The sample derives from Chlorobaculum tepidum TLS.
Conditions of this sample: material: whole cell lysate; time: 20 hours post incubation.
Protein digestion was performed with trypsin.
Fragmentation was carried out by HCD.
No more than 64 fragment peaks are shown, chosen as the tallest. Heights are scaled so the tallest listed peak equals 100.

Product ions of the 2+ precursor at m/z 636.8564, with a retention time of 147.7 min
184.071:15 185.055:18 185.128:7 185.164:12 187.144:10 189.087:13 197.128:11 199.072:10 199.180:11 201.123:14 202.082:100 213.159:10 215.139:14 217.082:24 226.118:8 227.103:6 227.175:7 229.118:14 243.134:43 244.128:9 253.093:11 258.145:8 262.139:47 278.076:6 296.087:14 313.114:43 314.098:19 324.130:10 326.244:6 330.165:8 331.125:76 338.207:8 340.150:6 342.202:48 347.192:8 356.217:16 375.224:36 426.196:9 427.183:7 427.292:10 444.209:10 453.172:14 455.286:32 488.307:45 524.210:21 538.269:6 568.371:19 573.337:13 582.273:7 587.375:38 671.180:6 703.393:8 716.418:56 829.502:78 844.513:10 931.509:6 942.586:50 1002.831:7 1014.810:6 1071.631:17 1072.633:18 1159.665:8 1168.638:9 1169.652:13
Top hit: NSEILEVLIDK (0.99)
Mods: none
Molecular formula: C56H97N13O20
Bond coverage: 8 of 10
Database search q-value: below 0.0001
From protein: Pyruvate, phosphate dikinase (ppd, Q8KBV0)
Residues: 542-552
Taxon: Chlorobaculum tepidum
Measured neutral mass: 1271.698 Da
Marked peaks:
ion	m/z
b2-H2O	184.07
b2-NH3	185.06
internal VL-CO	185.16
internal SE-CO	189.09
internal SE-H2O	199.07
internal IL-CO	199.18
internal EV-CO	201.12
b2	202.08
internal VL	213.16
internal EI-CO	215.14
internal SE	217.08
internal IL	227.18
internal EV	229.12
internal EI	243.13
y2-H2O	244.13
y2	262.14
b3-H2O	313.11
b3-NH3	314.10
internal VLI	326.24
internal SEI	330.17
b3	331.13
internal EIL-H2O	338.21
internal LEV	342.20
internal EIL	356.22
y3	375.22
b4-H2O	426.20
b4-NH3	427.18
b4	444.21
internal ILEV	455.29
y4	488.31
y5	587.38
y6	716.42
y7	829.50
y8	942.59
y9	1071.63
y9 13C	1072.63